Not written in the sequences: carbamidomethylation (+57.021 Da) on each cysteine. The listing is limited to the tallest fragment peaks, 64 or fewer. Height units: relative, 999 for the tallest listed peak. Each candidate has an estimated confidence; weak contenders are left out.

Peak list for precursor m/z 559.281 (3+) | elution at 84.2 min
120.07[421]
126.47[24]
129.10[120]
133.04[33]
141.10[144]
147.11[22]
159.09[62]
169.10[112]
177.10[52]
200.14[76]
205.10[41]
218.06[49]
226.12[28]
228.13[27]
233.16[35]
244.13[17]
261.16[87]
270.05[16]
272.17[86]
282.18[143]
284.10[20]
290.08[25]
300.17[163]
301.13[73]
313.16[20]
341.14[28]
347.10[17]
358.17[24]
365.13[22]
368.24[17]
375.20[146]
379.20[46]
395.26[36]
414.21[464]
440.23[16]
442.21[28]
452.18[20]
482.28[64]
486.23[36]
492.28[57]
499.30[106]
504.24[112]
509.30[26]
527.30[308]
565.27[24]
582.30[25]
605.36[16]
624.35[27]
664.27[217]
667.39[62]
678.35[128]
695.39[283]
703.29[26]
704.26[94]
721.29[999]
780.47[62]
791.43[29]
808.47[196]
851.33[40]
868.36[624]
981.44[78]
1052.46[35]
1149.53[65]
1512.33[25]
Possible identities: {"LWNLPALFGCENNK": 0.99}
PTMs: only the fixed ones | Share of listed intensity explained: 84% | Bonds covered: 12 of 13 | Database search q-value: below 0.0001 | From protein: Pyruvate dehydrogenase E1 component subunit alpha, mitochondrial (SMACR_05316, A0A8S8ZWJ1) | Location: 239-252 | Organism: Sordaria macrospora | Residues the ladder does not order: L1-W2
Matched peaks:
* 721.29 = y6
* 868.36 = y7
* 414.21 = b3
* 527.30 = b4
* 695.39 = b6
* 664.27 = y5
* 808.47 = b7
* 300.17 = b2
* 375.20 = y3
* 141.10 = int PA-CO
* 282.18 = int LPA
* 678.35 = b6-NH3
* 129.10 = y1-H2O
* 504.24 = y4
* 169.10 = int PA
* 499.30 = a4
* 704.26 = y6-NH3
* 261.16 = y2
* 272.17 = a2
* 981.44 = y8
* 200.14 = int NL-CO
* 301.13 = int WN
* 1149.53 = y10
* 780.47 = a7
* 159.09 = Imm-W
* 667.39 = a6
* 177.10 = int FG-CO
* 218.06 = int GC
* 205.10 = int FG
* 851.33 = y7-NH3
* 486.23 = y4-H2O
* 395.26 = int LPAL
* 133.04 = Imm-C(cam)
* 228.13 = int NL
* 624.35 = b5
* 703.29 = y6-H2O
* 290.08 = int CE
* 358.17 = y3-NH3
* 147.11 = y1
* 365.13 = int FGC
* 347.10 = int GCE
* 244.13 = y2-NH3

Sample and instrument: The sample was obtained from Sordaria macrospora. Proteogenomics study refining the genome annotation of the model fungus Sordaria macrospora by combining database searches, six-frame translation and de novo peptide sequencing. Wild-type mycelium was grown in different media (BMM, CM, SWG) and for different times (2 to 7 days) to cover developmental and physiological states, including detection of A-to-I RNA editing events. Enzymatic digestion was performed using trypsin.